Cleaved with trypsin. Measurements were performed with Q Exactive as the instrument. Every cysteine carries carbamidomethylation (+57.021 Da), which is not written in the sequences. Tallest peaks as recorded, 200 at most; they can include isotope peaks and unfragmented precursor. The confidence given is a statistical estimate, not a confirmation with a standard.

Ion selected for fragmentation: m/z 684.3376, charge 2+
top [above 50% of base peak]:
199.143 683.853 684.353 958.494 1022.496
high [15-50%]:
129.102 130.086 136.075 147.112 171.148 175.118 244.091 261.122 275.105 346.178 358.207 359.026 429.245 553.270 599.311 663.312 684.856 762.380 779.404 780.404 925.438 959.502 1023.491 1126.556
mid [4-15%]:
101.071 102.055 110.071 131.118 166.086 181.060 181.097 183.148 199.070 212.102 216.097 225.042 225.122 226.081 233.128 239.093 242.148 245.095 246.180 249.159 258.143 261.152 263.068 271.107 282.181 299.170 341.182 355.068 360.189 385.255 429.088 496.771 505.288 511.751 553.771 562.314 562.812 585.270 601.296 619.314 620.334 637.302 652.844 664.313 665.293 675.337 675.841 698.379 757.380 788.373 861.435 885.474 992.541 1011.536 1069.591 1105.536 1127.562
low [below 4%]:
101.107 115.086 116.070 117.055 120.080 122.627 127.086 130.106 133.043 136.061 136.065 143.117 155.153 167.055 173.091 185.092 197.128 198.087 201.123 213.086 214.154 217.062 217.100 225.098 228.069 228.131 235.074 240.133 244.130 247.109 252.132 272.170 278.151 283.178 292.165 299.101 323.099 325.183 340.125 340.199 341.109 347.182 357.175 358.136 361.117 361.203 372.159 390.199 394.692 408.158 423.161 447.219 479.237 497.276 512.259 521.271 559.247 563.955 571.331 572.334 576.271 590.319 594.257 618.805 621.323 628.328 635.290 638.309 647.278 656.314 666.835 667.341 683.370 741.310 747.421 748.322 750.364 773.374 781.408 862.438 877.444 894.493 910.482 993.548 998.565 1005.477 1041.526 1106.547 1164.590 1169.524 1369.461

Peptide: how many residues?
Residues: 12.

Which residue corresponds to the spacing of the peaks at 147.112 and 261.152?
For a gap of 114.040, the match is asparagine (N), with residue mass 114.043.

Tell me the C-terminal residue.
K (lysine).

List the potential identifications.
VVM[Oxidation]PYVSM[Oxidation]APNK - very high, 99%

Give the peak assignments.
immonium K	101.11
y(1)-H2O	129.10
y(1)-NH3	130.09
y(1)-H2O 13C	130.11
immonium Y	136.08
y(1)	147.11
a(2)	171.15
b(2)	199.14
y(2)-NH3	244.13
y(2)	261.15
b(3)-CH4SO	282.18
y(3)-H2O	340.20
y(3)-NH3	341.18
b(3)	346.18
b(3) 13C	347.18
y(3)	358.21
int PYV	360.19
int M[Oxidation]PY	408.16
y(4)	429.25
int PYVS	447.22
y(9)++	511.75
y(10)-CH4SO++	553.27
y(10)-CH4SO++ 13C	553.77
y(5)-NH3	559.25
y(5)	576.27
y(10)++	585.27
int PYVSM[Oxidation]	594.26
y(6)-CH4SO	599.31
y(6)	663.31
y(6) 13C	664.31
int PYVSM[Oxidation]A	665.29
precursor-H2O++	675.34
y(7)-CH4SO	698.38
y(7)	762.38
y(8)	925.44
y(9)-CH4SO	958.49
y(9)-CH4SO 13C	959.50
y(9)-NH3	1005.48
y(9)	1022.50
y(9) 13C	1023.49
y(10)-CH4SO	1105.54
y(10)-CH4SO 13C	1106.55
y(10)	1169.52

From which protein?
Integrin beta (MEDL_31186, A0A8S3SKP9), residues 212 to 223.

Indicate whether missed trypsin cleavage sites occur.
No missed sites.

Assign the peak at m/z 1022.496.
The ion y(9) accounts for m/z 1022.496: the last 9 residues (PYVSMAPNK), charge 1+.